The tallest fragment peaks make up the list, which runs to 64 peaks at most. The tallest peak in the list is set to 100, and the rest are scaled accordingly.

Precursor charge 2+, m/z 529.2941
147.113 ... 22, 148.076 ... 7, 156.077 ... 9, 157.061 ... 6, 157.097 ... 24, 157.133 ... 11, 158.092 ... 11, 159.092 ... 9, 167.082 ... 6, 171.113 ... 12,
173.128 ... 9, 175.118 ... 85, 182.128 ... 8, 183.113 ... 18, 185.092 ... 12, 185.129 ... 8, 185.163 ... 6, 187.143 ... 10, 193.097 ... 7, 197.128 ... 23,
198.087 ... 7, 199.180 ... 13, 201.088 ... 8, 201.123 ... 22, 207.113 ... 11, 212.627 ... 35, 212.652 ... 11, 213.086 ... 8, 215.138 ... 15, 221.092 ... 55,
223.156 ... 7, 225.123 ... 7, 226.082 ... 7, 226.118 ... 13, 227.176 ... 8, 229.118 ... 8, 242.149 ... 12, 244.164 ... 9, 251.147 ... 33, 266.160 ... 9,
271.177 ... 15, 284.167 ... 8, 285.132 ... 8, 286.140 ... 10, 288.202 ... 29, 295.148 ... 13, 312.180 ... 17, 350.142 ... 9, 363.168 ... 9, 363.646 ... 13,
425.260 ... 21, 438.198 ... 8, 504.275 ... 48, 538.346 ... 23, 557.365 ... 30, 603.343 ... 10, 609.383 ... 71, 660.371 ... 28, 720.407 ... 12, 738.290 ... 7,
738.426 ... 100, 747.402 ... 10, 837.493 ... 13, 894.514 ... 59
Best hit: YGVEALLHR, 0.99
Formula: C48H76N14O13 | Calculated monoisotopic mass: 1056.5716 Da | Mass error: +1.9 ppm | Share of listed intensity explained: 50% | Backbone bonds with an ion: 8 of 8 | Source protein: KAT8 regulatory NSL complex subunit 2 (KANSL2, Q9H9L4) | Position in protein: 268-276 | Neutral mass: 1056.574 Da | Order not shown by the fragments: none
Peak assignments: 175.118 -> y1, 312.180 -> y2, 425.260 -> y3, 538.346 -> y4, 609.383 -> y5, 738.426 -> y6, 837.493 -> y7, 894.514 -> y8, 221.092 -> b2, 158.092 -> y1-17, 295.148 -> y2-17, 193.097 -> a2, 157.097 -> internal-GV, 157.133 -> internal-AL-28, 185.129 -> internal-AL, 199.180 -> internal-LL-28, 201.088 -> internal-EA, 201.123 -> internal-VE-28, 227.176 -> internal-LL, 229.118 -> internal-VE, 286.140 -> internal-GVE

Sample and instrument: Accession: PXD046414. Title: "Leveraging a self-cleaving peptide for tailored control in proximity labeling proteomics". The sample was prepared from Homo sapiens. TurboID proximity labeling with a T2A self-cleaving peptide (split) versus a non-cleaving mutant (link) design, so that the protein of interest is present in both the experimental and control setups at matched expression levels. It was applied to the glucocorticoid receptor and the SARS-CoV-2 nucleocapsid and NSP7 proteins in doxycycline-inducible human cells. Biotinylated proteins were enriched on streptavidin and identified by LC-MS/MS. Experimental condition: material: cells; extract: streptavidin pull-down of biotinylated proteins. Proteolysis was carried out with trypsin. The mass spectrometer was Q Exactive HF. Fragment m/z values are singly charged equivalents where a charge could be assigned, and as recorded otherwise.